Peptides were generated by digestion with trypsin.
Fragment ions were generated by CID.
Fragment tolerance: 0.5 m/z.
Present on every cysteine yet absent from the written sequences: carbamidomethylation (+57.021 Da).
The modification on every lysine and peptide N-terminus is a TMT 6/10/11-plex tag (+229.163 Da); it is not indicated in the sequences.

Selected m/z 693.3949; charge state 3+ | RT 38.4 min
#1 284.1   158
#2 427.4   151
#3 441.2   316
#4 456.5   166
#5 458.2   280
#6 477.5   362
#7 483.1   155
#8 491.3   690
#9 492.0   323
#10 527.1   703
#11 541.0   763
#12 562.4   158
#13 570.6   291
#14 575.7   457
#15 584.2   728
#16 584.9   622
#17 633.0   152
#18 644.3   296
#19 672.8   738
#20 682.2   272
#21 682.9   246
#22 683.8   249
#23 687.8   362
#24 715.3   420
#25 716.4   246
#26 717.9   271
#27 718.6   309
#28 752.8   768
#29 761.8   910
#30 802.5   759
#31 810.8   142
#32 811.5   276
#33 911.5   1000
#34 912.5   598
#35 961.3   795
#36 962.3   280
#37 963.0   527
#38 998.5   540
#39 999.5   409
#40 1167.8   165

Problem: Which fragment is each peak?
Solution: 458.2 (y3), 644.3 (y5), 715.3 (y6), 911.5 (y8), 456.5 (y8^2), 998.5 (y9), 427.4 (b5^2), 491.3 (b6^2), 541.0 (b7^2), 1167.8 (b8), 633.0 (b9^2), 682.2 (b10^2), 717.9 (b11^2), 761.8 (b12^2), 810.8 (b13^2), 584.2 (b8^2 or a3), 716.4 (y6 M+1), 912.5 (y8 M+1), 999.5 (y9 M+1)

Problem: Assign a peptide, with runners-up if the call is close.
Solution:
* ERPLQQVSPVASVPWR: 0.99

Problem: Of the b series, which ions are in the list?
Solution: b5, b6, b7, b8, b9, b10, b11, b12 and b13.